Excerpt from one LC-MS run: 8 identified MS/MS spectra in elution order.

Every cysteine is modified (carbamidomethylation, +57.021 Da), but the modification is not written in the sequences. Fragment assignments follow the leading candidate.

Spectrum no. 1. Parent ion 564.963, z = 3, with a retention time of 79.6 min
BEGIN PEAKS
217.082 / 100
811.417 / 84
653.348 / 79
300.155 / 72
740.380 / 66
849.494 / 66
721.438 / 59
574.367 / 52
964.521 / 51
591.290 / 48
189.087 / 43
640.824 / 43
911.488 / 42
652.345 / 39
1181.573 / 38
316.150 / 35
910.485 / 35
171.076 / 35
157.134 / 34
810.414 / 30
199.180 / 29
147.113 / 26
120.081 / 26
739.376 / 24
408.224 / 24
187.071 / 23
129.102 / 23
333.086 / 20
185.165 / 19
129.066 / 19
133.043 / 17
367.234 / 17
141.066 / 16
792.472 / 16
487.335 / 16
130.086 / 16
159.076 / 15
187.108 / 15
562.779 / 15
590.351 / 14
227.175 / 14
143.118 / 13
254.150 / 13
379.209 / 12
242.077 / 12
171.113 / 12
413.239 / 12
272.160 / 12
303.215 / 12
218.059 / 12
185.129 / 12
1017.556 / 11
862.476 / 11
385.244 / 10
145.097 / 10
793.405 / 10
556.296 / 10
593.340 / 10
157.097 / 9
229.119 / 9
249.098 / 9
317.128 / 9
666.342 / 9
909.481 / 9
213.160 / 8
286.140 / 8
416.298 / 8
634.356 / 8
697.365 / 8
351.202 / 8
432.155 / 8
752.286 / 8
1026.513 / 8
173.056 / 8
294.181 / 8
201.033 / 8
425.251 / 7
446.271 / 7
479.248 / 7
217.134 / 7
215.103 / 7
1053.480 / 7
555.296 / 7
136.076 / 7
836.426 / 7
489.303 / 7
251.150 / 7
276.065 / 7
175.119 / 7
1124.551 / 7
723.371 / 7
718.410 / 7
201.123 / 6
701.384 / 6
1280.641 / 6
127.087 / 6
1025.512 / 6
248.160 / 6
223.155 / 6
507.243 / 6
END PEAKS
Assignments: imm F at 120.081 | y1-H2O at 129.102 | y1-NH3 at 130.086 | imm C(cam) at 133.043 | y1 at 147.113 | a2 at 159.076 | b2 at 187.071 | a3 at 272.160 | b3 at 300.155 | y2 at 303.215 | internal VGC at 317.128 | internal GCD at 333.086 | a4 at 385.244 | b4 at 413.239 | y3 at 416.298 | y8++ at 425.251 | internal VGCD at 432.155 | y4 at 487.335 | y10++ at 562.779 | y5 at 574.367 | y11++ at 591.290 | y12++ at 640.824 | y13++ at 697.365 | y6 at 721.438 | y7 at 792.472 | y15++ at 811.417 | y8 at 849.494 | y9 at 964.521 | y10 at 1124.551 | y11 at 1181.573 | y12 at 1280.641
Plausible peptides:
1) ADLIVGCDGAFSAIRK (high)
Mods: only the fixed ones; Elemental formula: C73H121N21O23S; Intensity explained: 42%; Residues whose order the peaks leave open: none

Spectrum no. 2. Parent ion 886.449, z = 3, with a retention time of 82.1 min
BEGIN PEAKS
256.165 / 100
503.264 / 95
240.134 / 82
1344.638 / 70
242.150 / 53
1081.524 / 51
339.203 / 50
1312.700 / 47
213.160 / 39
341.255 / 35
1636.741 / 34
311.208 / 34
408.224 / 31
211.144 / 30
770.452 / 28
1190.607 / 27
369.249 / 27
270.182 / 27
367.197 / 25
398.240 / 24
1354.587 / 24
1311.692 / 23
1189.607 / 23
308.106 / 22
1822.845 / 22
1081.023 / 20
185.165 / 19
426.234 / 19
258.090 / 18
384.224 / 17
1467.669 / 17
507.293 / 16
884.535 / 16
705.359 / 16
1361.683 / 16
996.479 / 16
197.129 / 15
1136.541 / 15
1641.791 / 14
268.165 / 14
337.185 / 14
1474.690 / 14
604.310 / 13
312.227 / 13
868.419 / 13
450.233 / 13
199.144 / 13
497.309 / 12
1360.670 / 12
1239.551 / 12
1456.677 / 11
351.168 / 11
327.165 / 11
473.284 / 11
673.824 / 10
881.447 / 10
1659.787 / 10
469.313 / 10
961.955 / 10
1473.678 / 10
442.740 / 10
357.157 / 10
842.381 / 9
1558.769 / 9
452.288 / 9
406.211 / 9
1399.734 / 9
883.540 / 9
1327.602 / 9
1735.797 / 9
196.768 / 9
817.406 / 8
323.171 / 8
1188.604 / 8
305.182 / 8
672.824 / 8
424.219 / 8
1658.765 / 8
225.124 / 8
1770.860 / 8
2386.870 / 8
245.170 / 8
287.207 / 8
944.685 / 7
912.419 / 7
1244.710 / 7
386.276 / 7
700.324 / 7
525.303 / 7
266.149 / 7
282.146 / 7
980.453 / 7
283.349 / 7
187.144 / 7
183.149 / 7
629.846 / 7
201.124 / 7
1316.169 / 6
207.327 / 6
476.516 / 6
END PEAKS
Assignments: internal PAA at 240.134 | internal AAV at 242.150 | b3 at 256.165 | internal GVL at 270.182 | internal LQP at 339.203 | a4 at 341.255 | internal PCV at 357.157 | b4 at 369.249 | internal GVLQ at 398.240 | y3 at 406.211 | internal PAAVS at 426.234 | a5 at 469.313 | b5 at 497.309 | y4 at 503.264 | internal PAAVSV at 525.303 | y5 at 604.310 | y11++ at 672.824 | y6 at 705.359 | y7 at 868.419 | y8 at 996.479 | y19++ at 1081.023 | y20-NH3++ at 1136.541 | y11-NH3 at 1327.602 | y11 at 1344.638 | y12 at 1473.678 | y12 M+1 at 1474.690 | y13 at 1636.741 | y14 at 1735.797 | y15 at 1822.845
Plausible peptides:
1) VGVLQPAAVSVYEPNHQYTTPCVK (high)
Mods: only the fixed ones; Elemental formula: C119H185N31O36S; Intensity explained: 46%; Source protein: Complement component c3-1 (C3, F8R8R0); Location: 1452-1475; Residues whose order the peaks leave open: V1-V3, P6-V9, P14-H16, C22-K24

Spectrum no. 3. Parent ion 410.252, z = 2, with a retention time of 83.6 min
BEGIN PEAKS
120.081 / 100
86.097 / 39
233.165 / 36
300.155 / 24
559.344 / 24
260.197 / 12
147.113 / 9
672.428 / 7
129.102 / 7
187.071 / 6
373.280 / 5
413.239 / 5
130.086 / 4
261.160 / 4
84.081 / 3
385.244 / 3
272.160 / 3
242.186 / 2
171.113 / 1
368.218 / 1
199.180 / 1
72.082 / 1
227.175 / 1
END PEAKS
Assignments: imm K-NH3 at 84.081 | imm L/I at 86.097 | imm F at 120.081 | y1-H2O at 129.102 | y1-NH3 at 130.086 | y1 at 147.113 | internal LG at 171.113 | internal GE at 187.071 | internal LL-CO at 199.180 | internal LL at 227.175 | a2 at 233.165 | y2-H2O at 242.186 | y2 at 260.197 | b2 at 261.160 | internal LGE at 300.155 | y3 at 373.280 | internal LGEL at 413.239 | y5 at 559.344 | y6 at 672.428
Plausible peptides:
1) FLGELLK (high)
Mods: none; Elemental formula: C40H66N8O10; Intensity explained: 97%; Residues whose order the peaks leave open: G3-E4

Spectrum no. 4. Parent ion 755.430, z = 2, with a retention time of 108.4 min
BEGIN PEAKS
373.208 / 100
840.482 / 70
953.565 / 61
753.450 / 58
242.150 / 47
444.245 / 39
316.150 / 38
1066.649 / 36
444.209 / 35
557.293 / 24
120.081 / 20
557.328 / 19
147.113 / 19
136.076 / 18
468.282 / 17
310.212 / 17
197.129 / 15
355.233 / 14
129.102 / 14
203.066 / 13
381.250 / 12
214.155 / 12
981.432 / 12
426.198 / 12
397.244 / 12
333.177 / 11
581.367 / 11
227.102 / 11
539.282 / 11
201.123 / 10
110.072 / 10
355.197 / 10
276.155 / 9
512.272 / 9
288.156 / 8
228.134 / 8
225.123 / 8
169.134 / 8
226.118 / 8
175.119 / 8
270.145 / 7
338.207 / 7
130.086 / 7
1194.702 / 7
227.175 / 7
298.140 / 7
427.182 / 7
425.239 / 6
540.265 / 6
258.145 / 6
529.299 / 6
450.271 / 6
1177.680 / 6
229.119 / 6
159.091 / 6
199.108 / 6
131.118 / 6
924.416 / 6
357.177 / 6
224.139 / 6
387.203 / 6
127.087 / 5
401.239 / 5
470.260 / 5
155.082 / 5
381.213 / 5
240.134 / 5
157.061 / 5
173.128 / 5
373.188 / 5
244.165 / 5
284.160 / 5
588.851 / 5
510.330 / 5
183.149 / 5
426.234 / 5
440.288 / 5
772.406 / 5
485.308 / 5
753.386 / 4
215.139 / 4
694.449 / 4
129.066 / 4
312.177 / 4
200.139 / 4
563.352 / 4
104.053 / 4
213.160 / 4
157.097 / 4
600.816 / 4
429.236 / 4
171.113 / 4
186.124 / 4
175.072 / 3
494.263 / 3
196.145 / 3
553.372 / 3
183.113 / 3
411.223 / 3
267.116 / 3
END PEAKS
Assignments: y1-H2O at 129.102 | y1-NH3 at 130.086 | y1 at 147.113 | internal PV-CO at 169.134 | internal LS-CO at 173.128 | a2 at 175.072 | internal LS-H2O at 183.113 | internal PV at 197.129 | internal PE-CO at 199.108 | internal LS at 201.123 | b2 at 203.066 | internal VL at 213.160 | internal IQ-CO at 214.155 | internal PE at 227.102 | internal LL at 227.175 | internal DI at 229.119 | internal IQ at 242.150 | y2-H2O at 258.145 | y2 at 276.155 | internal SPV at 284.160 | a3 at 288.156 | b3-H2O at 298.140 | internal PVL at 310.212 | b3 at 316.150 | y3-H2O at 355.197 | internal IQL at 355.233 | internal DIQ at 357.177 | y3 at 373.208 | internal PVLA at 381.250 | internal LSPV at 397.244 | internal LAPE at 411.223 | b4-H2O at 426.198 | y4-H2O at 426.234 | b4-NH3 at 427.182 | b4 at 444.209 | y4 at 444.245 | y9-H2O++ at 468.282 | internal DIQL at 470.260 | a5 at 529.299 | b5-H2O at 539.282 | b5-NH3 at 540.265 | b5 at 557.293 | y5 at 557.328 | y11-H2O++ at 588.851 | y7 at 753.450 | y8 at 840.482 | y9 at 953.565 | y10 at 1066.649 | y11-NH3 at 1177.680 | y11 at 1194.702
Plausible peptides:
1) SDIQLLSPVLAPEK (high)
Mods: none; Elemental formula: C68H116N16O22; Intensity explained: 74%; Source protein: Fumarylacetoacetate hydrolase domain containing 2A (A0A8C4IHH5); Location: 69-82; Residues whose order the peaks leave open: S1-D2, P8-V9

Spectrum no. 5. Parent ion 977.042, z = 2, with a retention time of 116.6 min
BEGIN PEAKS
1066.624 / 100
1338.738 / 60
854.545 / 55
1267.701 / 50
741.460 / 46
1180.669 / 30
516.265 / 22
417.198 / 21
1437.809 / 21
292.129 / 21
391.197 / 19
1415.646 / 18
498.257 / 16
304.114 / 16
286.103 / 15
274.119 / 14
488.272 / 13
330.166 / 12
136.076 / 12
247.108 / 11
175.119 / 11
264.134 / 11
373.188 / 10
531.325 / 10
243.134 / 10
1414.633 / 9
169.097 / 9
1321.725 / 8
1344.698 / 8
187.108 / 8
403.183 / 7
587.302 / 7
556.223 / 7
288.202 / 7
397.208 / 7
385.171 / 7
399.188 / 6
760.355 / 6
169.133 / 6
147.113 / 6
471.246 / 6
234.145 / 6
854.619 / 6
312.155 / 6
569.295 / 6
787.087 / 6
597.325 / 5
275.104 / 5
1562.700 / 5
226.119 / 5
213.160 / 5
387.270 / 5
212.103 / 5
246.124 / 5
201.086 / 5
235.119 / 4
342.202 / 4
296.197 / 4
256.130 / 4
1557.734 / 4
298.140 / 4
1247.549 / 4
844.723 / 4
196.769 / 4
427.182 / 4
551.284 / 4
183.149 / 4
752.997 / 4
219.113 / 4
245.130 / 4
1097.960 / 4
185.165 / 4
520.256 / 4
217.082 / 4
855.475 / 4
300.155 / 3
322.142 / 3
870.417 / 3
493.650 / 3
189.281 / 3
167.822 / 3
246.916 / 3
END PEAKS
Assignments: b2-H2O at 169.097 | y1 at 175.119 | internal LV-CO at 185.165 | b2 at 187.108 | internal NP at 212.103 | internal LV at 213.160 | internal SE at 217.082 | internal EL at 243.134 | b3-H2O at 256.130 | internal SSE-H2O at 286.103 | y2 at 288.202 | internal SSE at 304.114 | internal SEL-H2O at 312.155 | internal SEL at 330.166 | internal ELV at 342.202 | b4-H2O at 385.171 | y3 at 387.270 | b4 at 403.183 | internal SSEL at 417.198 | a5 at 488.272 | b5-H2O at 498.257 | b5 at 516.265 | y5 at 531.325 | b6-H2O at 597.325 | y7 at 741.460 | y8 at 854.545 | b9-NH3 at 870.417 | y10 at 1066.624 | y11 at 1180.669 | y12 at 1267.701 | y13 at 1338.738 | y14 at 1437.809
Plausible peptides:
1) VSSELVASNPDLPLGSVLR (fairly high)
Mods: none; Elemental formula: C85H145N23O29; Intensity explained: 65%; Source protein: SKI3 subunit of superkiller complex (skic3, A0A8C4GK23); Location: 404-422; Residues whose order the peaks leave open: V1-S2, S3-E4, P10-D11, P13-L14, G15-S16

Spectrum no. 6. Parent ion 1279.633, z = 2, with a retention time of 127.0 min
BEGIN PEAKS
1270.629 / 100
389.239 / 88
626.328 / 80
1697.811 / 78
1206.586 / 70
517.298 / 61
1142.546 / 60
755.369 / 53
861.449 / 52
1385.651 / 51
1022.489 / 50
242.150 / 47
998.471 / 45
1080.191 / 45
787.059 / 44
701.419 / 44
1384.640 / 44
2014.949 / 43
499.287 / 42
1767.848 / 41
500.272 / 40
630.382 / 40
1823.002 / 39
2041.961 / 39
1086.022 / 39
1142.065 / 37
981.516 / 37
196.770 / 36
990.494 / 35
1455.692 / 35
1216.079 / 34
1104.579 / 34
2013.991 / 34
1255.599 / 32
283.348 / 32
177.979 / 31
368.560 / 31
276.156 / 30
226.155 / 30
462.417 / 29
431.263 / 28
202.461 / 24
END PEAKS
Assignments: b2 at 226.155 | internal LQ at 242.150 | y2 at 276.156 | y3 at 389.239 | y4-H2O at 499.287 | y4-NH3 at 500.272 | y4 at 517.298 | b5 at 626.328 | y5 at 630.382 | y6 at 701.419 | b6 at 755.369 | y7 at 861.449 | y8 at 990.494 | b8 at 998.471 | b20++ at 1142.065 | b21++ at 1206.586 | b11 at 1255.599 | prec-H2O++ at 1270.629 | b12 at 1384.640 | b12 M+1 at 1385.651 | b13 at 1455.692 | b15 at 1697.811 | b18 at 2041.961
Plausible peptides:
1) KPERDEWGSGIEALECALQLEK (high)
Mods: only the fixed ones; Elemental formula: C110H176N30O38S; Intensity explained: 62%; Source protein: Ferritin (LOC127351862, A0A8C4I394); Location: 85-106; Residues whose order the peaks leave open: K1-P2, E3-D5, W7-G8, S9-I11

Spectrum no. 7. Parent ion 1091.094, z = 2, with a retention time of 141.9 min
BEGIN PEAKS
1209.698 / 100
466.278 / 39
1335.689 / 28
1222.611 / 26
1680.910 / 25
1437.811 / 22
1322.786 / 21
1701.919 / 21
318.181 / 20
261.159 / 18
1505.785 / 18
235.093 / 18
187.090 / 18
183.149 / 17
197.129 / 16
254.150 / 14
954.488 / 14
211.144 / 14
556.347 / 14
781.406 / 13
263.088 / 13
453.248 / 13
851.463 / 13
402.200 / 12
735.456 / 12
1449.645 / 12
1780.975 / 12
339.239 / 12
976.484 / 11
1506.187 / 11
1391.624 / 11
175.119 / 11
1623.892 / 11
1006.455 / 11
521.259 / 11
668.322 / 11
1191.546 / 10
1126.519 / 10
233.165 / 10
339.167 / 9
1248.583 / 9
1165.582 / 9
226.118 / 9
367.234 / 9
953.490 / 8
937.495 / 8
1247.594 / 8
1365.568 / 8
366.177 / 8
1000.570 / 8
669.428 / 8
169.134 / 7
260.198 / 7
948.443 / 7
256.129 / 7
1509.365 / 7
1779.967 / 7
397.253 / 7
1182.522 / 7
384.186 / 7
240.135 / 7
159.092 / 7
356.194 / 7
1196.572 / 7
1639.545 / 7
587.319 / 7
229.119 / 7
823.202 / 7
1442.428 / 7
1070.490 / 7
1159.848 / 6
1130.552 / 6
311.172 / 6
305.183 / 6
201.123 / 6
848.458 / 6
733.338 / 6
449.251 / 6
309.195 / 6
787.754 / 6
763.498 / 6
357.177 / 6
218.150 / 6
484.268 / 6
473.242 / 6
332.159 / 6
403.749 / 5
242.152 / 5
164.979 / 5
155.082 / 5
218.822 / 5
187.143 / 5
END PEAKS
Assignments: imm W at 159.092 | y1 at 175.119 | internal GVLP at 367.234 | b5-H2O at 384.186 | b5 at 402.200 | y4-NH3 at 449.251 | y4 at 466.278 | y7 at 735.456 | y11 at 1209.698 | y12 at 1322.786 | y13 at 1437.811 | y14 at 1623.892 | y15 at 1680.910 | y16 at 1779.967 | y16 M+1 at 1780.975
Plausible peptides:
1) AGSSVVGWDIPITYGVLPPPR (fairly high)
Mods: none; Elemental formula: C102H157N25O28; Intensity explained: 29%; Source protein: Host cell factor 1 (HCFC1A, E6ZFQ6); Location: 181-201; Residues whose order the peaks leave open: A1-V5, P11-Y14, G15-L17

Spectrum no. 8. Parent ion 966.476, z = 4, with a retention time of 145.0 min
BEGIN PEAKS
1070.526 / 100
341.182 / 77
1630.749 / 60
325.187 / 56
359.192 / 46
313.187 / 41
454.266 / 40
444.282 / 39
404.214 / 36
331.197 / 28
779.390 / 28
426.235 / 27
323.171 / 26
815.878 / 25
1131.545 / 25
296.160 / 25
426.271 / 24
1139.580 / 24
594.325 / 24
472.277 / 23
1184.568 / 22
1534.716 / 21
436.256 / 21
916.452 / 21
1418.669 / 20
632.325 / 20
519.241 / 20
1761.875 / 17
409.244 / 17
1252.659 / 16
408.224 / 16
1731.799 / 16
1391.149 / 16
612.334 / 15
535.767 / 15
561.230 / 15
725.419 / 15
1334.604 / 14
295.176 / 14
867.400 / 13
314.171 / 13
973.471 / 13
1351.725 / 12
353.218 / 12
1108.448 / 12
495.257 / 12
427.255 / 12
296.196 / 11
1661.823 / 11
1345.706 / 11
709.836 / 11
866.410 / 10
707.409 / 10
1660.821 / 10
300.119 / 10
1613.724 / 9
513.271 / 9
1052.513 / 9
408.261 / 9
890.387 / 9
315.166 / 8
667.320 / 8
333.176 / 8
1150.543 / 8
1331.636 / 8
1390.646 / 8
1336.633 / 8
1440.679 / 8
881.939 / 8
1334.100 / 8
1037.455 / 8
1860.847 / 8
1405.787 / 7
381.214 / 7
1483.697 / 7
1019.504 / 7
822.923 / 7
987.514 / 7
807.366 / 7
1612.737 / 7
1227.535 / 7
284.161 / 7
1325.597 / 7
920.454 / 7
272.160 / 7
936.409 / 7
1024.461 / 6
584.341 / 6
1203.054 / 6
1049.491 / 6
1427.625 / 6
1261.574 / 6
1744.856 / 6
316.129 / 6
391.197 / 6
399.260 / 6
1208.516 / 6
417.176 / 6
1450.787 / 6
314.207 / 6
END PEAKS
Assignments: internal SLL-H2O at 296.196 | internal PDS at 300.119 | internal SLL at 314.207 | y3-H2O at 315.166 | internal EW at 316.129 | internal LPN at 325.187 | a4 at 331.197 | y3 at 333.176 | b4-H2O at 341.182 | b4 at 359.192 | internal FDK at 391.197 | y4 at 404.214 | internal TEW at 417.176 | internal PNLT at 426.235 | a5 at 444.282 | b5-H2O at 454.266 | b5 at 472.277 | y5 at 519.241 | y10++ at 535.767 | internal PDSFN at 561.230 | internal PNLTSV at 612.334 | y6 at 632.325 | internal PGHFLD at 667.320 | y13++ at 709.836 | y7 at 779.390 | y15-NH3++ at 807.366 | y15++ at 815.878 | y16++ at 866.410 | y8 at 916.452 | y9 at 973.471 | y10-H2O at 1052.513 | y10 at 1070.526 | y11 at 1184.568 | y21++ at 1203.054 | y23-NH3++ at 1325.597 | y12 at 1331.636 | y23++ at 1334.100 | y23++ M+1 at 1334.604 | y24++ at 1390.646 | y24++ M+1 at 1391.149 | y13 at 1418.669 | y26++ at 1483.697 | y15-H2O at 1612.737 | y15-NH3 at 1613.724 | y15 at 1630.749 | y16 at 1731.799 | y17 at 1860.847
Plausible peptides:
1) GTSLLPNLTSVLFDKTEWETPDSFNPGHFLDAEGK (high)
Mods: none; Elemental formula: C175H260N42O57; Intensity explained: 60%; Source protein: Cytochrome P450, family 2, subfamily N, polypeptide 13 (A0A8C4EUE6); Location: 394-428; Residues whose order the peaks leave open: G1-L4, P6-T9, S10-V11, F13-D14, K15-W18, P21-D22, E33-K35

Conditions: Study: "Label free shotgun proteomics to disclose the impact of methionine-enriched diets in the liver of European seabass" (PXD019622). Sample source (organism): Dicentrarchus labrax. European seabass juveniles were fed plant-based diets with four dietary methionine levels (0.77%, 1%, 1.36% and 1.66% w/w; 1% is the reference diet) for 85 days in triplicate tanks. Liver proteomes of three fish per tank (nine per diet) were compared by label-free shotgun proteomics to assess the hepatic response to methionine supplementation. Experimental condition: material: liver; time: 85 days of feeding. The peptides come from proteins digested with trypsin. Which instrument? Q Exactive.